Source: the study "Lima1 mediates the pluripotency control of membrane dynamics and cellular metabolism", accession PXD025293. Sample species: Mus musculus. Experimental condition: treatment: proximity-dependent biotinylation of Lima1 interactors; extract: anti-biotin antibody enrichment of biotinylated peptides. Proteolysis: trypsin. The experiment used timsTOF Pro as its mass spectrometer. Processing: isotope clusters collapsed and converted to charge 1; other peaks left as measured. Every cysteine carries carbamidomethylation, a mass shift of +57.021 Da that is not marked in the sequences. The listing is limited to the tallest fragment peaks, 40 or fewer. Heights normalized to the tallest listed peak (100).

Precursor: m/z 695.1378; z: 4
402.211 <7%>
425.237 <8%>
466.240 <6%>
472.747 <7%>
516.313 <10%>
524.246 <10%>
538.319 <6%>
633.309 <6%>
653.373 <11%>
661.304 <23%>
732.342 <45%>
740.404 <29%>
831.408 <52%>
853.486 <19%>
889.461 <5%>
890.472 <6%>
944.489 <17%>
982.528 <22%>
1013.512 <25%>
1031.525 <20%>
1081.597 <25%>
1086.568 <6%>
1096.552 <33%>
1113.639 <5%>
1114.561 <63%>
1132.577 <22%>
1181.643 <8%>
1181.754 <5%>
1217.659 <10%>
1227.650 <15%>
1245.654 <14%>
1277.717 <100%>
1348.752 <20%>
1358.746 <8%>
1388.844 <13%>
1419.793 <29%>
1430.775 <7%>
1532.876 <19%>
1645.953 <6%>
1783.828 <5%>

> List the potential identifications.
DTAVHHAVLSTLIAAPVVEISHQLQK
Confidence in the match: 99%

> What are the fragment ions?
| m/z | ion |
|---|---|
| 425.237 | internal PVVE |
| 466.240 | internal ISHQ |
| 472.747 | b9 2+ |
| 516.313 | y4 |
| 524.246 | b5 |
| 538.319 | internal PVVEI |
| 633.309 | a6 |
| 653.373 | y5 |
| 661.304 | b6 |
| 732.342 | b7 |
| 740.404 | y6 |
| 831.408 | b8 |
| 853.486 | y7 |
| 944.489 | b9 |
| 982.528 | y8 |
| 1013.512 | b10-H2O |
| 1031.525 | b10 |
| 1081.597 | y9 |
| 1114.561 | b11-H2O |
| 1132.577 | b11 |
| 1217.659 | a12 |
| 1227.650 | b12-H2O |
| 1245.654 | b12 |
| 1277.717 | y11 |
| 1348.752 | y12 |
| 1358.746 | b13 |
| 1419.793 | y13 |
| 1532.876 | y14 |
| 1645.953 | y15 |

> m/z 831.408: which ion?
m/z 831.408 = b8; the first 8 residues (DTAVHHAV), charge 1+.

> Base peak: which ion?
m/z 1277.717 is assigned as y11, that is, the last 11 residues (PVVEISHQLQK), charge 1+.

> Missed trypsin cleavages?
None present.